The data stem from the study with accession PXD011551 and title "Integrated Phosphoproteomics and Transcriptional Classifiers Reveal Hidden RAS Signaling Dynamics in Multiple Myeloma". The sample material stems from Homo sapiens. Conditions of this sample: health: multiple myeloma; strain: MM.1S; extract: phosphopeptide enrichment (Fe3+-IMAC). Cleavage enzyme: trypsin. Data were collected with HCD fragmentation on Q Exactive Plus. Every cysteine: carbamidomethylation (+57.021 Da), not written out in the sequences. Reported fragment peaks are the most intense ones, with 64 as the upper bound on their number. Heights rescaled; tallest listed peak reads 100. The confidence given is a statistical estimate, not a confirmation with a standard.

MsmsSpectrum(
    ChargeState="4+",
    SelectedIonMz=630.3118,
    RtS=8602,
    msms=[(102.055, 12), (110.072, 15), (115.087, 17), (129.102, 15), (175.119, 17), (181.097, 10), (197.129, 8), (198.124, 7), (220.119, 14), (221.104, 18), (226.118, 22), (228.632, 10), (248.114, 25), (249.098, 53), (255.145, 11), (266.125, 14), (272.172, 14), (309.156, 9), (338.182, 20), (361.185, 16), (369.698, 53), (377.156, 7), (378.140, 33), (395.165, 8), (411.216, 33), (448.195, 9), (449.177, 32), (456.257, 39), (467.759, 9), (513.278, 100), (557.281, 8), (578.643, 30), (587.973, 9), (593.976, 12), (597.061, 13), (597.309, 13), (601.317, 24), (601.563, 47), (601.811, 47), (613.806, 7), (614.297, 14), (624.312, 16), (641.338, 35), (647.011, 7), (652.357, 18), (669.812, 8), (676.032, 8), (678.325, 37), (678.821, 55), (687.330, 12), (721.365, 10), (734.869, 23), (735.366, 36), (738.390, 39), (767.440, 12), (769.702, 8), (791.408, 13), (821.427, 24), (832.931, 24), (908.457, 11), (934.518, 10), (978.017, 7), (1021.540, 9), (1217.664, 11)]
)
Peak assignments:
y1 +R	175.119
y2 +P	272.172
y4 +PS	456.257
y4 2+	228.632
y5 +G	513.278
y6 +Q	641.338
y7 +P	738.390
y7 2+	369.698
b2 +QH	266.125
b3 +E	395.165
y2-NH3	255.145
y4-NH3 2+	220.119
y6-NH3	624.312
y7-NH3	721.365
y7-NH3 2+	361.185
y8-H2O	821.427
y8-H2O 2+	411.216
y9-H2O	934.518
y9-H2O 2+	467.759
b2-H2O	248.114
b2-NH3	249.098
b3-H2O	377.156
b3-NH3	378.140
b4-H2O	448.195
b4-NH3	449.177
b11-H3PO4 2+	613.806
b12-H3PO4 2+	678.325
b13-H3PO4 2+	734.869
b14-H3PO4 2+	791.408
internal PQ-CO	198.124
internal PQ	226.118
immonium E	102.055
immonium H	110.072
b12-H3PO4 2+ isotope	678.821
b13-H3PO4 2+ isotope	735.366
Rank 1: QHEAPS(ph)NRPLNELLTPQGPSPR [0.80]; or QHEAPSNRPLNELLT(ph)PQGPSPR [0.15]
These differ only in where the modification sits.
Source protein: Serine/threonine-protein kinase A-Raf (ARAF, P10398)